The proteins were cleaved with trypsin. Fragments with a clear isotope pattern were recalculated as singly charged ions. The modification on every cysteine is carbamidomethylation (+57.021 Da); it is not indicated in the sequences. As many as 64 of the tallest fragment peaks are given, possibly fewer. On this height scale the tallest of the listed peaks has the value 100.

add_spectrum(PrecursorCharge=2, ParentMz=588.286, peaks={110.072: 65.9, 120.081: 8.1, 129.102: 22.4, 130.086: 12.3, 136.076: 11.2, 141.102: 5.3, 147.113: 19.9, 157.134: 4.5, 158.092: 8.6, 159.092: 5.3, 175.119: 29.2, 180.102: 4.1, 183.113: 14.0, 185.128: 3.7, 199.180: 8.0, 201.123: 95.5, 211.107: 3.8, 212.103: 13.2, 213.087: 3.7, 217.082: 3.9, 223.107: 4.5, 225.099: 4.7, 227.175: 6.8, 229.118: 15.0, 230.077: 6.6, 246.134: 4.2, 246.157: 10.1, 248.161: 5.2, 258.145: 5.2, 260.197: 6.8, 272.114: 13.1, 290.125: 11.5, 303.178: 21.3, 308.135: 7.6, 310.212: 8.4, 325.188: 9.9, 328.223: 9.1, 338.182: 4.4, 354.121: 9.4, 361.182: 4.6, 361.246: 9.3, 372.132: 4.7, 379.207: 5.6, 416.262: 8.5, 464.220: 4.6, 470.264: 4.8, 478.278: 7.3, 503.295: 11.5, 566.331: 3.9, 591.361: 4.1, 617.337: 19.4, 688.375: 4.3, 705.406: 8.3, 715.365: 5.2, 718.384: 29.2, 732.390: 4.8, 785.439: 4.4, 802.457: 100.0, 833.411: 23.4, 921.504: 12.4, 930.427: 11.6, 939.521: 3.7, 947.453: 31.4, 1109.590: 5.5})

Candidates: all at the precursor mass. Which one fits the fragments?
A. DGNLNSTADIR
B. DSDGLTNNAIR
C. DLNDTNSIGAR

C fits best.

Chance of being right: 99%
Explained peaks: 158.092 y1-NH3, 175.119 y1, 201.123 a2, 211.107 b2-H2O, 229.118 b2, 246.157 y2, 258.145 internal-SIG, 303.178 y3, 416.262 y4, 503.295 y5, 617.337 y6, 718.384 y7, 833.411 y8, 947.453 y9